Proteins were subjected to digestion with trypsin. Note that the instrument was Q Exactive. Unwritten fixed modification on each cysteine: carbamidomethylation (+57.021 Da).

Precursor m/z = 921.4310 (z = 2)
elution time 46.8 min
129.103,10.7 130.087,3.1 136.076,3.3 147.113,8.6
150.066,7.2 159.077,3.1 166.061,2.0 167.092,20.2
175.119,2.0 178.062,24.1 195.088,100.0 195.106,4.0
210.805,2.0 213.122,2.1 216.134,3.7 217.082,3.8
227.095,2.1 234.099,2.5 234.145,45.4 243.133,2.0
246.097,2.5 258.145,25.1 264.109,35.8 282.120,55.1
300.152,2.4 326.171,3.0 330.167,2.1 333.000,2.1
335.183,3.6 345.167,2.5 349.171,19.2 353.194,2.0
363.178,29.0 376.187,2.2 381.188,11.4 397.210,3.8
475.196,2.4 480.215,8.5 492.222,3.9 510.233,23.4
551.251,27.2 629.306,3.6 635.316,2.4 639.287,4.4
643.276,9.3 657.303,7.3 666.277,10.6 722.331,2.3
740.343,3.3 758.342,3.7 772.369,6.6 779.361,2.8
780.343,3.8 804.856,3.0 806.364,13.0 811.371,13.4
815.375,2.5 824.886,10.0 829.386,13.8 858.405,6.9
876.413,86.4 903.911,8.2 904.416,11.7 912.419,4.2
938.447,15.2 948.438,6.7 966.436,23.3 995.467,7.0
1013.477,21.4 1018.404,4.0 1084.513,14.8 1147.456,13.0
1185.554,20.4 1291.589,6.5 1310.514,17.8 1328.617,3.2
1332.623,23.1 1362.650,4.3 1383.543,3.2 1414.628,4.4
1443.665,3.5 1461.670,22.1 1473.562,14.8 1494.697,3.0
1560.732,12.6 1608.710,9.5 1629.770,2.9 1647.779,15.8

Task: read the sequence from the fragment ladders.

With a charge of 2+, the precursor at m/z 921.4310 amounts to 1840.847 Da as a neutral molecule.

y series, read from the C-terminus, starting from water plus a proton (19.018):
y1 147.113: +128.095 = K
y2 234.145: +87.032 = S
y3 349.171: +115.026 = D
y4 480.215: +131.044 = M
y5 551.251: +71.036 = A
y6 666.277: +115.026 = D
y7 779.361: +113.084 = L/I
y8 876.413: +97.052 = P
y9 1013.477: +137.064 = H
y10 1084.513: +71.036 = A
y11 1185.554: +101.041 = T
y12 1332.623: +147.069 = F
y13 1461.670: +129.047 = E
y14 1560.732: +99.062 = V
y15 1647.779: +87.047 = S
From the last y ion up to MH+: 194.08 = a gap (could be G + H, in either order)

b series, read from the N-terminus, starting from a proton (1.007):
b2 195.088: +194.081 = a gap (could be G + H, in either order)
b3 282.120: +87.032 = S
b4 381.188: +99.068 = V
b5 510.233: +129.045 = E
b6 657.303: +147.070 = F
b7 758.342: +101.039 = T
b8 829.386: +71.044 = A
b9 966.436: +137.050 = H
b ion 1291.589: +325.153 = an unresolved gap
b ion 1608.710: +317.121 = a gap (could be M + W, in either order)
How far from the last b ion to MH+ minus water? 215.13 = a gap (could be K + S, in either order)

Together the steps give [194.081]SVEFTAHPLDAMDSK, with each open stretch written as its mass. L is written for L/I.

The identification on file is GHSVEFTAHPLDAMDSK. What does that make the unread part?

194.081: GH, 194.080 by calculation
The peptide's calculated mass is 1840.841 Da.

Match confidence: confident, 99%
Fragment annotation: y1-H2O (129.103), y1-NH3 (130.087), y1 (147.113), a2 (167.092), b2 (195.088), y2-H2O (216.134), y2 (234.145), b3-H2O (264.109), b3 (282.120), int(PLD) (326.171), y3 (349.171), a4 (353.194), b4-H2O (363.178), int(VEF) (376.187), b4 (381.188), int(PLDA) (397.210), y4 (480.215), b5-H2O (492.222), b5 (510.233), y5 (551.251), a6 (629.306), b6-H2O (639.287), int(PLDAMD) (643.276), b6 (657.303), y6 (666.277), y13-H2O 2+ (722.331), b7-H2O (740.343), b7 (758.342), y14-NH3 2+ (772.369), y7 (779.361), b15 2+ (804.856), b8-H2O (811.371), y15-H2O 2+ (815.375), b8 (829.386), y8-H2O (858.405), y8 (876.413), prec-H2O 2+ (912.419), a9 (938.447), b9-H2O (948.438), b9 (966.436), y9-H2O (995.467), y9 (1013.477), y10 (1084.513), y11 (1185.554), b12 (1291.589), y12 (1332.623), b13 (1362.650), y13-H2O (1443.665), y13 (1461.670), y14 (1560.732), b15 (1608.710), y15-H2O (1629.770), y15 (1647.779)